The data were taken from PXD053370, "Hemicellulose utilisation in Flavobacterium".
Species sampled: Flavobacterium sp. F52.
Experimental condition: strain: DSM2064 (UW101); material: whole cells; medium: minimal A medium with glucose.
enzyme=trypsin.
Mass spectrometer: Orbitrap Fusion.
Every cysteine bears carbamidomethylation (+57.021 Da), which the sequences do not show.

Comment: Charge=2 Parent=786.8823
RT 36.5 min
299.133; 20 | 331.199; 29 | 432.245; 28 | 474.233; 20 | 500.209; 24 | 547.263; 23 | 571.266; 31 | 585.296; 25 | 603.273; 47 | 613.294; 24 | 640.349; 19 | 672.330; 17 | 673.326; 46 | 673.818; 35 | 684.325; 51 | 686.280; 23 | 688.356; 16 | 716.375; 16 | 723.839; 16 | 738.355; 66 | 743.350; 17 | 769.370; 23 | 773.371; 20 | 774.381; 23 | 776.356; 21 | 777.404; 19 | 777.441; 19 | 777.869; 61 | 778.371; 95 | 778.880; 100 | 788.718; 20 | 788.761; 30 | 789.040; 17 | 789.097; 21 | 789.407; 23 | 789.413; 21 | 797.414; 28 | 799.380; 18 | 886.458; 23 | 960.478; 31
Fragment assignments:
778.880 → parent-NH3++ isotope
778.371 → parent-NH3++
738.355 → y13++
684.325 → y6
571.266 → b10++
960.478 → y8
331.199 → y3
797.414 → y7
432.245 → y4
585.296 → y10-H2O++
613.294 → b6
500.209 → b5
776.356 → b7
299.133 → b3
672.330 → y12-H2O++
Proposed sequence: PNSSNIYLHDTPSK - 0.99
Modifications: none; Monoisotopic mass: 1571.7580 Da; Bonds covered: 8 of 13; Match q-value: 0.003; Cleavage: one end was not made by the enzyme; Residues the ladder does not order: N2-S3, S4-N5, H9-D10, P12-K14